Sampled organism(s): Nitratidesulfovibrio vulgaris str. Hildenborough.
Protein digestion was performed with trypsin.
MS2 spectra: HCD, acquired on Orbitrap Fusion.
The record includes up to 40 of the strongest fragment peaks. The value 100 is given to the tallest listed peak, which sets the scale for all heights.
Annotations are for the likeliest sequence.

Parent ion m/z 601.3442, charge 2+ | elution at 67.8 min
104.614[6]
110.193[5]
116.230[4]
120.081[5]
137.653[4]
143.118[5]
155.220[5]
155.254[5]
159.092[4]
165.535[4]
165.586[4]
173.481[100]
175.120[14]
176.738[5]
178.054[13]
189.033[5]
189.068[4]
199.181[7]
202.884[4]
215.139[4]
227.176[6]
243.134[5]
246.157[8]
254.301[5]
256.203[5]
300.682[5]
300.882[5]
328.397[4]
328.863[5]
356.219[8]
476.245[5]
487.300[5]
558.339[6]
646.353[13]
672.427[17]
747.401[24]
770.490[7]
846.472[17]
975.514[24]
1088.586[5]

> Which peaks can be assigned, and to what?
| m/z | ion |
|---|---|
| 175.120 | y1 |
| 199.181 | a2 |
| 227.176 | b2 |
| 356.219 | b3 |
| 476.245 | y4 |
| 646.353 | y6 |
| 747.401 | y7 |
| 846.472 | y8 |
| 975.514 | y9 |

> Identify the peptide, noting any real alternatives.
- ILEVTGLVSDR (prob. 99%)

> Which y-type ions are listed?
y1, y4, y6, y7, y8 and y9.

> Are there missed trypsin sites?
There are none.

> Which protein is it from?
Elongation factor 4 (lepA, Q72E76), residues 27 to 37.